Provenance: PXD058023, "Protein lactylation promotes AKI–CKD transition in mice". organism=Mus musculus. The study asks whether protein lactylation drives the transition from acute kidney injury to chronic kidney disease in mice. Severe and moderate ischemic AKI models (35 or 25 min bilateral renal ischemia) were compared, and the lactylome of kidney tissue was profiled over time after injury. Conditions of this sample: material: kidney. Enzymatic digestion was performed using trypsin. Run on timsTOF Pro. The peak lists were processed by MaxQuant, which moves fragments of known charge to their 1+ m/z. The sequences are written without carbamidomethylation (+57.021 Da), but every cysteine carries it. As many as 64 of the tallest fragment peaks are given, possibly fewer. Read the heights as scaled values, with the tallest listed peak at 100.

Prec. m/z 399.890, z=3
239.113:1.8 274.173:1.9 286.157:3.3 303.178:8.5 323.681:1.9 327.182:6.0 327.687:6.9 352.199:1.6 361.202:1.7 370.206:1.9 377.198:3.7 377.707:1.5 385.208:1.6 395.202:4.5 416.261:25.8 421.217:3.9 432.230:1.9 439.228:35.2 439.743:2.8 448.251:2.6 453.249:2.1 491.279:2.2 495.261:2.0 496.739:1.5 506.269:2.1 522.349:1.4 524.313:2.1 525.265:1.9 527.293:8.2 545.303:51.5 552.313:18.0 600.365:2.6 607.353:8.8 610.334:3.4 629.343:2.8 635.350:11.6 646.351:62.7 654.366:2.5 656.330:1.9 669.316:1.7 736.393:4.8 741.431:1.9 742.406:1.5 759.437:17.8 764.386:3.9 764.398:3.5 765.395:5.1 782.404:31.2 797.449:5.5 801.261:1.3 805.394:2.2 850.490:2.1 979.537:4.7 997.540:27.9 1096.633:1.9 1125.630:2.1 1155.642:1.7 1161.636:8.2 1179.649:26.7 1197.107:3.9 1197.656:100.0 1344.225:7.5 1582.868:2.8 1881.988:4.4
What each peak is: TH internal 239.113, a2 274.173, y2 303.178, y5^2+ 323.681, b5^2+ 327.182, THL internal 352.199, y3 416.261, b3-H2O 421.217, b3 439.228, y7-H2O^2+ 439.743, b7^2+ 448.251, THLT internal 453.249, y4-H2O 527.293, y4 545.303, b4 552.313, b5-H2O 635.350, y5 646.351, y6-H2O 741.431, y6-NH3 742.406, y6 759.437, b6-H2O 764.398, b6 782.404, y8-H2O 979.537, y8 997.540, precursor 1197.656
Candidate: K[Lactyl]THLTELQR (prob. 90%)
Mods: lactylation on K1 | Formula: C51H88N16O17 | Theoretical neutral mass: 1196.6513 Da | Explained intensity: 75% | Cleavages seen: 6 of 8 | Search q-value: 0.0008 | Protein's organism: Mus musculus | Precursor neutral mass: 1196.648 Da